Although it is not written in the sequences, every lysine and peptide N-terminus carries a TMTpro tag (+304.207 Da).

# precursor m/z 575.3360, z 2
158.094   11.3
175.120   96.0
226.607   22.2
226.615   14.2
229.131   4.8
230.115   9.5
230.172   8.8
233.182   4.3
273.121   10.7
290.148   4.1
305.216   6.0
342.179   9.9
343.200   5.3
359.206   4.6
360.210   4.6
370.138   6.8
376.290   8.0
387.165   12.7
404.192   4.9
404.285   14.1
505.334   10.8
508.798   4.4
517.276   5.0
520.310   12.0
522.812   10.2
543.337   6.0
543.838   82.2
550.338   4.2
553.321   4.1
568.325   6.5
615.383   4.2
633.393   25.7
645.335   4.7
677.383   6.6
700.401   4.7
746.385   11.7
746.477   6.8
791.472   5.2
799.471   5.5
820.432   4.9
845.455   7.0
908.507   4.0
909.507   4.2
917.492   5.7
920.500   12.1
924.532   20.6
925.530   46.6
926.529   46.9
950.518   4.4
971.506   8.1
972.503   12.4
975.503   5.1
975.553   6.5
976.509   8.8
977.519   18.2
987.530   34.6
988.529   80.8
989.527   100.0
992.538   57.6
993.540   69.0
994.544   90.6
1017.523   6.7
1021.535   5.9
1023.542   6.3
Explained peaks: y1 +R = 175.120, y2 +D = 290.148, y3 +N = 404.192, y4 +I = 517.276, y5 +Q = 645.335, y6 +T = 746.385, b1 +V = 404.285, b2 +T = 505.334, b3 +Q = 633.393, b4 +I = 746.477, b6 +ND = 975.553, y1-NH3 = 158.094, y2-NH3 = 273.121, y3-NH3 = 387.165, b3-H2O = 615.383, a1 = 376.290, internal TQI = 343.200, cleaved tag = 305.216
Possible sequences:
1. VTQINDR (prob. 0.99)
Theoretical neutral mass: 1148.6474 Da
Precursor error: +8.7 ppm
Share of listed intensity explained: 22%
From protein: WAS/WASL-interacting protein family member 3 (Wipf3, P0C7L0)
Taxon: Mus musculus
Neutral mass: 1148.657 Da

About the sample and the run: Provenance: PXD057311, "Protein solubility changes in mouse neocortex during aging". The sample was obtained from Mus musculus. Neocortex tissue fractions run on short gels, in-gel trypsin digestion, TMT 18-plex labelling, pooling, basic pH reverse phase fractionation, nano C18 LC-MS/MS (90 min gradient) in data-dependent HCD mode on an Orbitrap. Recorded for this sample: run type: fraction series; material: neocortex; fraction: basic pH fraction 54. Proteins were digested with trypsin. Acquired on Orbitrap Exploris 480 with HCD.